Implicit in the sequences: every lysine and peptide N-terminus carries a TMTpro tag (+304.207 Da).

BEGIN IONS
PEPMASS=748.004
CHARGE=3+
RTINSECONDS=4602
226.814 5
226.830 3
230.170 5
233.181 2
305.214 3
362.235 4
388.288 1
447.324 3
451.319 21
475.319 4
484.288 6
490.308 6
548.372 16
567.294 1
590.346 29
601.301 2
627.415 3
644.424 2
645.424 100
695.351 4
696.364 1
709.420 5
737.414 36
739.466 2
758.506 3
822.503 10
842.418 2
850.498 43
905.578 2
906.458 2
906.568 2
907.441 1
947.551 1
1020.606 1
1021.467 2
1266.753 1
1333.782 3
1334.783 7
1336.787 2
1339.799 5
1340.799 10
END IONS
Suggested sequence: MMQFMTM[Oxidation]DGTFGNPASR
Estimated probability: 45%
Next best: MMQFM[Oxidation]TMDGTFGNPASR, probability 45%
Neutral mass: 2240.990 Da
Marked peaks, taking the likeliest candidate: 601.30 y6; 1021.47 y10; 567.29 b2; 695.35 b3; 842.42 b4; 305.21 tag ion
Likely interfering peptide: GLDFIPPK (2+, m/z 747.96): 451.32 y1; 475.32 b2; 548.37 y2; 590.35 b3; 645.42 y3; 737.41 b4; 758.51 y4; 850.50 b5; 905.58 y5; 947.55 b6; 1020.61 y6

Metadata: Protease: trypsin. The measurements were made on Orbitrap Fusion Lumos.